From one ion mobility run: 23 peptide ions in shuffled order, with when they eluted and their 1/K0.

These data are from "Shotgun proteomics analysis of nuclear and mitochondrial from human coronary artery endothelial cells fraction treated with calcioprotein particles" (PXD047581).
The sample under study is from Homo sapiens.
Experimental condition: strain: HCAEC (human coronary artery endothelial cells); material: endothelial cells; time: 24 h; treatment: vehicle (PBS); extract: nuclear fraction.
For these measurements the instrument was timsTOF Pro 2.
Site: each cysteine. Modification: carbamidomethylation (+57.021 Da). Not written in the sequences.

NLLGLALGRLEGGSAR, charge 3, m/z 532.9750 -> 1/K0 0.797, RT 42.7 min
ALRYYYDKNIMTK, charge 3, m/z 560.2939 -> 1/K0 0.837, RT 17.9 min
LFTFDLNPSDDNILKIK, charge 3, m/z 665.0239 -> 1/K0 0.931, RT 48.1 min
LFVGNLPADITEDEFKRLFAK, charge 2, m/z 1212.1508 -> 1/K0 1.312, RT 50.0 min
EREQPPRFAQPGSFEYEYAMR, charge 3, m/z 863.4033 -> 1/K0 0.959, RT 29.3 min
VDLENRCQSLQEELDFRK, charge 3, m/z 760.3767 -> 1/K0 0.971, RT 28.0 min
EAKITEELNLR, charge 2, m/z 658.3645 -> 1/K0 0.944, RT 21.8 min
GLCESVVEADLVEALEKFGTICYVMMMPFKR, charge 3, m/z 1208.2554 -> 1/K0 1.379, RT 54.5 min
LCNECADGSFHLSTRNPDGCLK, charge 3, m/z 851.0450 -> 1/K0 0.973, RT 20.5 min
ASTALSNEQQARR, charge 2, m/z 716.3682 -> 1/K0 1.014, RT 7.7 min
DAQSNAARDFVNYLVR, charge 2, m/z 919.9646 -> 1/K0 1.160, RT 39.8 min
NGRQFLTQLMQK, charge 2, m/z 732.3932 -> 1/K0 1.035, RT 26.0 min
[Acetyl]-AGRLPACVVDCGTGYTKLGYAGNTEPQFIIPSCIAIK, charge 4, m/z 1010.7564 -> 1/K0 1.173, RT 48.6 min
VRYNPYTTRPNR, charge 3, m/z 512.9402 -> 1/K0 0.831, RT 8.9 min
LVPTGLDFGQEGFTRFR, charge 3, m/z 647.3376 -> 1/K0 0.889, RT 41.0 min
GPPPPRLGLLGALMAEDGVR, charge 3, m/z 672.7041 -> 1/K0 0.869, RT 46.5 min
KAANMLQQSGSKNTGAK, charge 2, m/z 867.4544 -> 1/K0 1.066, RT 7.5 min
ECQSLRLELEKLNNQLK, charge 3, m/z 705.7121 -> 1/K0 0.949, RT 31.7 min
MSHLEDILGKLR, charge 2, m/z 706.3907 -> 1/K0 1.015, RT 32.4 min
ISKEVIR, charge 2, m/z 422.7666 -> 1/K0 0.793, RT 8.3 min
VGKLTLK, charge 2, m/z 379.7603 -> 1/K0 0.758, RT 9.6 min
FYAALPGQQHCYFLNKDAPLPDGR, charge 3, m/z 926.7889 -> 1/K0 1.077, RT 35.0 min
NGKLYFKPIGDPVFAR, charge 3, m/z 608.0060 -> 1/K0 0.912, RT 30.9 min